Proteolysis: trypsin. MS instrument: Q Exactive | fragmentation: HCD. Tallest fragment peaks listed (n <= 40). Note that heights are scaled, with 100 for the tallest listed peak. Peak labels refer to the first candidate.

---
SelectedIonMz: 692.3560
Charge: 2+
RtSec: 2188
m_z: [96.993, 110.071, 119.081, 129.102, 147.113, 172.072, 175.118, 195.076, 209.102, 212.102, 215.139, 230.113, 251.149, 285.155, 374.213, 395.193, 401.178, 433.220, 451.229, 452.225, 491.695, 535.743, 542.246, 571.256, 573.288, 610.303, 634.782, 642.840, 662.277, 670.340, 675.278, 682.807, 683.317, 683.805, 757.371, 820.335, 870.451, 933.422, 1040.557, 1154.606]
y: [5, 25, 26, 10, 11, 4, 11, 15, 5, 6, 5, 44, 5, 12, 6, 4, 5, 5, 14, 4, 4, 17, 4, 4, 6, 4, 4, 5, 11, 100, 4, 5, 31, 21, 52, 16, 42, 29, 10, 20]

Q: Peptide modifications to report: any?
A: No, none to report.

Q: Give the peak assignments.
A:
129.102  y1-H2O
147.113  y1
172.072  int(NG)
212.102  b2-H2O
230.113  b2
285.155  int(NGL)
395.193  int(PPAE)
401.178  b4
573.288  y5
670.340  y6
757.371  y7
870.451  y8
1040.557  y10
1154.606  y11

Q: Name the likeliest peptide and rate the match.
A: TQNGLLSPPAEEK, probability 0.99

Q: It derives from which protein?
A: Adenylate cyclase type 9 (Adcy9, P51830), residues 672 to 684.

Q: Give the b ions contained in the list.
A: b2 and b4.